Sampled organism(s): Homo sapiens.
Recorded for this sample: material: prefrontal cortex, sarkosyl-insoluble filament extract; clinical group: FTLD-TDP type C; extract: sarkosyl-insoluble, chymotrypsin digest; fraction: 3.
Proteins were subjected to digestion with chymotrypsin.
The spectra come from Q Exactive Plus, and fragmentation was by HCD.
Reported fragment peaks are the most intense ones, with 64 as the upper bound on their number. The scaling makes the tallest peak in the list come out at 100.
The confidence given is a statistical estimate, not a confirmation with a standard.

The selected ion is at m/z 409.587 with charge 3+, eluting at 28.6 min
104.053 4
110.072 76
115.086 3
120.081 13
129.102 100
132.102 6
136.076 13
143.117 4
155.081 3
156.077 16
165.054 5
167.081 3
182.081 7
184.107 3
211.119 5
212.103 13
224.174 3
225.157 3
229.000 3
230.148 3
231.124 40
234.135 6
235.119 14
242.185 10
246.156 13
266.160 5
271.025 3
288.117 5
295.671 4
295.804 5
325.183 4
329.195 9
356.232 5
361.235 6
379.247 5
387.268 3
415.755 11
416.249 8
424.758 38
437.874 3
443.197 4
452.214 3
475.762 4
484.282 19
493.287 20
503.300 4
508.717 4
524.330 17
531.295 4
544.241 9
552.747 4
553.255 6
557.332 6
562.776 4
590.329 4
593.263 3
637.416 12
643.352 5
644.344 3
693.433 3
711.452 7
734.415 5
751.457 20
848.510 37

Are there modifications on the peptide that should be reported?
The answer is no.

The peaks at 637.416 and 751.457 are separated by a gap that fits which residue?
It works out to 114.041, which fits asparagine (N) (residue mass 114.043).

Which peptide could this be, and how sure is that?
#1 LKHPNIVRLH | 99%

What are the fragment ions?
* 110.072 = immonium H
* 156.077 = y1
* 184.107 = int(PN-CO)
* 212.103 = int(PN)
* 224.174 = b2-H2O
* 225.157 = b2-NH3
* 235.119 = int(HP)
* 242.185 = b2
* 266.160 = int(KH)
* 295.671 = b5²⁺
* 329.195 = y8³⁺
* 361.235 = b3-H2O
* 379.247 = b3
* 416.249 = y7-NH3²⁺
* 424.758 = y7²⁺
* 493.287 = y8²⁺
* 524.330 = y4
* 557.332 = y9²⁺
* 637.416 = y5
* 751.457 = y6
* 848.510 = y7